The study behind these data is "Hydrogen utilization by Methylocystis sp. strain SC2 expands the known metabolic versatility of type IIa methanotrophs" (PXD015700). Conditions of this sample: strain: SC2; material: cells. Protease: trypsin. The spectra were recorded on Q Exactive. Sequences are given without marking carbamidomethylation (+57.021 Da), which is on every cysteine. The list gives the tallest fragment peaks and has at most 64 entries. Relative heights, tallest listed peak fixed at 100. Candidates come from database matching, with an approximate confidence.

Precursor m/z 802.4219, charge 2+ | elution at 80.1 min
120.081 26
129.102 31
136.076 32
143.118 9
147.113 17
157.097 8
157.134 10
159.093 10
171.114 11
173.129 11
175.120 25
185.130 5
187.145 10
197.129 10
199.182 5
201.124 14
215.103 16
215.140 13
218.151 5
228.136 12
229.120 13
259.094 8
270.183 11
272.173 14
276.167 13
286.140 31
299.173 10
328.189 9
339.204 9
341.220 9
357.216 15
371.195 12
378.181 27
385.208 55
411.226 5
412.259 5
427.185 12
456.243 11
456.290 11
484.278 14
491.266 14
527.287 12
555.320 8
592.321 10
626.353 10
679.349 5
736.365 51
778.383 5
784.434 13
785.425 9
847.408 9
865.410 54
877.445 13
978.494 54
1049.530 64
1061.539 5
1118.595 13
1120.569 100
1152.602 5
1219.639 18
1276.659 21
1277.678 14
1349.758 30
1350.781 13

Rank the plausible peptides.
VDLGVAALEGSTLCAK
Match confidence: secure

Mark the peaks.
  129.10 y1-H2O
  143.12 internal LG-CO
  147.11 y1
  157.10 internal GV
  157.13 internal AL-CO
  171.11 internal LG
  185.13 internal AL
  187.15 internal TL-CO
  197.13 internal TL-H2O
  201.12 y2-NH3
  215.10 b2
  215.14 internal TL
  218.15 y2
  228.14 internal GVA
  229.12 internal DL
  270.18 internal LGV
  286.14 internal DLG
  299.17 internal GVAA
  328.19 b3
  341.22 internal LGVA
  357.22 a4
  371.20 internal ALEG
  378.18 y3
  385.21 b4
  484.28 b5
  491.27 y4
  555.32 b6
  592.32 y5
  626.35 b7
  679.35 y6
  736.37 y7
  847.41 y8-H2O
  865.41 y8
  978.49 y9
  1049.53 y10
  1120.57 y11
  1219.64 y12
  1276.66 y13

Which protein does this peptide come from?
Fructose-1,6-bisphosphatase (glpX, A0ABX6ED38, Methylocystis rosea), residues 91 to 106.